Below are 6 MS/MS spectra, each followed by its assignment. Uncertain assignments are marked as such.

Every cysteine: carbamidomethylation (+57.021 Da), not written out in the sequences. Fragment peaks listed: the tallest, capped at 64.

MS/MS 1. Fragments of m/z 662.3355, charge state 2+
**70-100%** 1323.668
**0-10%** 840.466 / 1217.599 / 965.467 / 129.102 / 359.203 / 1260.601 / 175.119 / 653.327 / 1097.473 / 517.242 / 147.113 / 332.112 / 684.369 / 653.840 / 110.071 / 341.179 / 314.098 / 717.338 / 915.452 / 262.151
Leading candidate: [-17.0265]-QSAVDRPVEPSR 90%
Assignments: {"175.119": "y1", "262.151": "y2", "359.203": "y3", "653.327": "precursor-H2O(2+)", "684.369": "y6", "840.466": "y7", "965.467": "b9", "1323.668": "precursor"}

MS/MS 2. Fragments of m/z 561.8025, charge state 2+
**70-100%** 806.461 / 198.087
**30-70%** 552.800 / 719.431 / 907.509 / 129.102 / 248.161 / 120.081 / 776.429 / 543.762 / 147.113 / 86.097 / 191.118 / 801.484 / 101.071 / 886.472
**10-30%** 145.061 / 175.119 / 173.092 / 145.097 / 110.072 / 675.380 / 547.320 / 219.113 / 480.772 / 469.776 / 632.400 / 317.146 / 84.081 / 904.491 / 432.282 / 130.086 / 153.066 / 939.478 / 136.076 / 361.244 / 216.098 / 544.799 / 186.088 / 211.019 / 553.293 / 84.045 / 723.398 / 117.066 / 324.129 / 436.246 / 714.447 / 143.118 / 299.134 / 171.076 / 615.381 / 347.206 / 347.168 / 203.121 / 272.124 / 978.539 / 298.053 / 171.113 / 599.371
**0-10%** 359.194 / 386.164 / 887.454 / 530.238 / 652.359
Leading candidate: FAQTQSLATR 99%
Assignments: {"84.045": "immonium Q-NH3", "86.097": "immonium L/I", "101.071": "immonium Q", "120.081": "immonium F", "175.119": "y1", "191.118": "a2", "219.113": "b2", "299.134": "internal-TQS-H2O", "317.146": "internal-TQS", "347.168": "b3", "347.206": "y3", "547.320": "y5", "552.800": "precursor-H2O(2+)", "553.293": "precursor-NH3(2+)", "675.380": "y6", "776.429": "y7", "886.472": "y8-H2O", "887.454": "y8-NH3", "904.491": "y8"}

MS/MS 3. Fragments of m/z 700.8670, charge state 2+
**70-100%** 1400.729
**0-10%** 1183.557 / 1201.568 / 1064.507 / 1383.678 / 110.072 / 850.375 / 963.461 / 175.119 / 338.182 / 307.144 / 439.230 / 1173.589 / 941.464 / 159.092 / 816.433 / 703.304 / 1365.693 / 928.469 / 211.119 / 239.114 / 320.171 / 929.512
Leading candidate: ARDEIDAVAWVR 65%; alternatively ARDEIDAAVWVR 20%
The evidence is split between these peptides.
Assignments, assuming the first: {"159.092": "immonium W", "175.119": "y1", "211.119": "b2-NH3", "816.433": "y7", "929.512": "y8", "941.464": "b9", "1173.589": "y10", "1400.729": "precursor"}

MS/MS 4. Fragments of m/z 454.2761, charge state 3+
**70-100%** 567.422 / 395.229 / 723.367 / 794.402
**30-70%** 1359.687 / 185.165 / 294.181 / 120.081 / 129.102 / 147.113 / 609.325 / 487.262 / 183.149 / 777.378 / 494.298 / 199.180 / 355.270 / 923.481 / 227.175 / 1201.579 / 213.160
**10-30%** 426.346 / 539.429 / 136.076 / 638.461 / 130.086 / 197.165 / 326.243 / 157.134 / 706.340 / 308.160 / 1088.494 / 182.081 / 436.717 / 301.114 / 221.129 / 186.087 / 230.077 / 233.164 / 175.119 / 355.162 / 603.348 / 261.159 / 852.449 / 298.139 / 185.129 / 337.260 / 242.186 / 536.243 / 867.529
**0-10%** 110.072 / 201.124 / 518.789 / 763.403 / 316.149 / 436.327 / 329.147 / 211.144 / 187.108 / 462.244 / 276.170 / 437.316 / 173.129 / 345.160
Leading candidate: KLLVIANDVTFK 80%; alternatively KLLIVANDVTFK 20%
The evidence is split between these peptides.
Assignments, assuming the first: {"120.081": "immonium F", "129.102": "y1-H2O", "130.086": "y1-NH3", "147.113": "y1", "157.134": "internal-IA-CO", "173.129": "internal-VT-CO", "185.129": "internal-IA", "185.165": "internal-LV-CO", "186.087": "internal-AN", "199.180": "internal-LL-CO", "201.124": "internal-VT", "213.160": "internal-LV", "227.175": "internal-LL", "230.077": "internal-ND", "242.186": "b2", "276.170": "y2-H2O", "294.181": "y2", "298.139": "internal-DVT-H2O", "301.114": "internal-AND", "316.149": "internal-DVT", "326.243": "internal-LLV", "329.147": "internal-NDV", "337.260": "b3-H2O", "355.270": "b3", "395.229": "y3", "436.327": "b4-H2O", "437.316": "b4-NH3", "494.298": "y4", "539.429": "a5", "567.422": "b5", "609.325": "y5", "638.461": "b6", "706.340": "y6-NH3", "723.367": "y6", "777.378": "y7-NH3", "794.402": "y7", "867.529": "b8"}

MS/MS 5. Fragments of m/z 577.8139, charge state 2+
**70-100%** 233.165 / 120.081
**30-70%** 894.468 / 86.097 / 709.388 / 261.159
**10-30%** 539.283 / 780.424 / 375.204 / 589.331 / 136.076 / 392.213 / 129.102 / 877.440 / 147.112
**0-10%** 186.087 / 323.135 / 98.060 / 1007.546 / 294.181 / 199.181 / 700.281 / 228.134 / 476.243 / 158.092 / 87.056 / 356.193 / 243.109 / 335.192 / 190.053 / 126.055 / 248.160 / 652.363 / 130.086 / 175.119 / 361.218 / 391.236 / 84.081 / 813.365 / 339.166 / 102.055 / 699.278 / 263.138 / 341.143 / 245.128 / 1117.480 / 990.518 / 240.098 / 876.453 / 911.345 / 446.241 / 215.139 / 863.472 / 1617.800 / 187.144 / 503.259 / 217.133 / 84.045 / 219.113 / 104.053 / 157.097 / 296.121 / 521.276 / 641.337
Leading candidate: FLNAGIFGSTK 99%
Assignments: {"84.081": "immonium K-NH3", "86.097": "immonium L/I", "87.056": "immonium N", "120.081": "immonium F", "129.102": "y1-H2O", "130.086": "y1-NH3", "147.112": "y1", "158.092": "internal-NA-CO", "186.087": "internal-NA", "228.134": "internal-LN", "233.165": "a2", "243.109": "internal-NAG", "248.160": "y2", "261.159": "b2", "335.192": "y3", "356.193": "internal-LNAG", "375.204": "b3", "392.213": "y4", "446.241": "b4", "503.259": "b5", "521.276": "y5-H2O", "539.283": "y5", "652.363": "y6", "709.388": "y7", "780.424": "y8", "876.453": "y9-H2O", "877.440": "y9-NH3", "894.468": "y9", "1007.546": "y10"}

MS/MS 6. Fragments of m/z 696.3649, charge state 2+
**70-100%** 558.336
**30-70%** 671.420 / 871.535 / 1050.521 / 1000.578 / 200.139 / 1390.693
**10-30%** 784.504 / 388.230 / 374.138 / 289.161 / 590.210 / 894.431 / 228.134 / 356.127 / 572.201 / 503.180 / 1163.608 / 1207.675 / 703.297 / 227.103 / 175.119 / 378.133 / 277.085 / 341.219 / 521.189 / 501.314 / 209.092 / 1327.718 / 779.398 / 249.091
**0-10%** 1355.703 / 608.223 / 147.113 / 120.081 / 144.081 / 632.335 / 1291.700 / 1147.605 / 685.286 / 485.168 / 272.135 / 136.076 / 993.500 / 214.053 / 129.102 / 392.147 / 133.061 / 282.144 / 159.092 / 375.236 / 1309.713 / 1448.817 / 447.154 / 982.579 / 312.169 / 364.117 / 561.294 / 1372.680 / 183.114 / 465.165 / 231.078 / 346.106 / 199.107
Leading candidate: [+42.0106]-TTM[+15.9949]ESLIGLVNR 99%
Assignments: {"175.119": "y1", "227.103": "b2-H2O", "231.078": "internal-TM[+15.9949]-H2O", "249.091": "internal-TM[+15.9949]", "272.135": "y2-NH3", "277.085": "internal-M[+15.9949]E", "289.161": "y2", "346.106": "internal-M[+15.9949]ES-H2O", "364.117": "internal-M[+15.9949]ES", "374.138": "b3-H2O", "378.133": "internal-TM[+15.9949]E", "388.230": "y3", "392.147": "b3", "465.165": "internal-TM[+15.9949]ES", "501.314": "y4", "503.180": "b4-H2O", "521.189": "b4", "558.336": "y5", "590.210": "b5-H2O", "608.223": "b5", "671.420": "y6", "703.297": "b6-H2O", "784.504": "y7", "871.535": "y8", "1000.578": "y9", "1147.605": "y10"}

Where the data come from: Biological source: Arabidopsis thaliana. The proteins had been digested by trypsin. Data acquired on Q Exactive HF. These are deconvoluted peaks, so an ion of higher charge, the precursor included, can appear at its 1+ m/z.